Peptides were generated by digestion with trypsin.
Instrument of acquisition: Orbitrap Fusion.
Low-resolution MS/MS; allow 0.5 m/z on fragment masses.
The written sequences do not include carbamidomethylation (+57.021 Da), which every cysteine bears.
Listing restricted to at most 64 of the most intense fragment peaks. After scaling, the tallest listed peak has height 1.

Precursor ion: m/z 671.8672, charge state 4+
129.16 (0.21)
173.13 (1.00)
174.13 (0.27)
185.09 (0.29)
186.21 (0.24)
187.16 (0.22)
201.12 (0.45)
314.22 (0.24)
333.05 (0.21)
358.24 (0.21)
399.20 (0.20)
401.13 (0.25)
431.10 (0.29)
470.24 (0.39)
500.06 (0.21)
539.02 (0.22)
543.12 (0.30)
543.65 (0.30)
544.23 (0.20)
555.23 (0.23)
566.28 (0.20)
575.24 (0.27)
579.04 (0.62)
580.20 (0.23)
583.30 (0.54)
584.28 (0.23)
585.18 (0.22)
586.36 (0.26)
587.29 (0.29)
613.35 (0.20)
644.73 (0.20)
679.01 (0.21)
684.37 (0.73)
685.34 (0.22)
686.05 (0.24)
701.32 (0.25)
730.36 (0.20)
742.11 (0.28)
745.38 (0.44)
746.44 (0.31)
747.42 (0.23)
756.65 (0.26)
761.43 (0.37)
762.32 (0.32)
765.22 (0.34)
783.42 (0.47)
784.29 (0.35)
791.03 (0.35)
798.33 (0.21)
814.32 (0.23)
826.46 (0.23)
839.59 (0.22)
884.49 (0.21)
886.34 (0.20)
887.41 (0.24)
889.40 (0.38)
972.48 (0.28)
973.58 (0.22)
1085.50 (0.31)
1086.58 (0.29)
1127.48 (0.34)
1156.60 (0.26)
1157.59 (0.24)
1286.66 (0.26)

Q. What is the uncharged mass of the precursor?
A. 2683.440 Da, obtained as 4 × (m/z − 1.00728).

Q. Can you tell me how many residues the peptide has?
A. The peptide is 25 residues long.

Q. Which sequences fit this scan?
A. SILVGKPM[+15.9949]ALM[+15.9949]LLEANSTVTIAHSR (99%)

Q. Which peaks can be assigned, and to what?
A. a2 = 173.13, b2 = 201.12, b3 = 314.22, y3 = 399.20, y4 or b5 = 470.24, y5-NH3 = 566.28, y11²⁺ = 579.04, y5 = 583.30, y5 M+1 = 584.28, b11²⁺ = 587.29, y6 = 684.37, y6 M+1 = 685.34, b14²⁺ = 765.22, y7 = 783.42, y22³⁺ = 791.03, y8 = 884.49, y16²⁺ = 886.34, y10 = 1085.50, y11 = 1156.60, b12 = 1286.66

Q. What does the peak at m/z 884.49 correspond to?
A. m/z 884.49 = y8; the last 8 residues (TVTIAHSR), charge 1+.

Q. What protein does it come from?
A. Bifunctional protein FolD (folD, Q10X46), residues 167 to 191.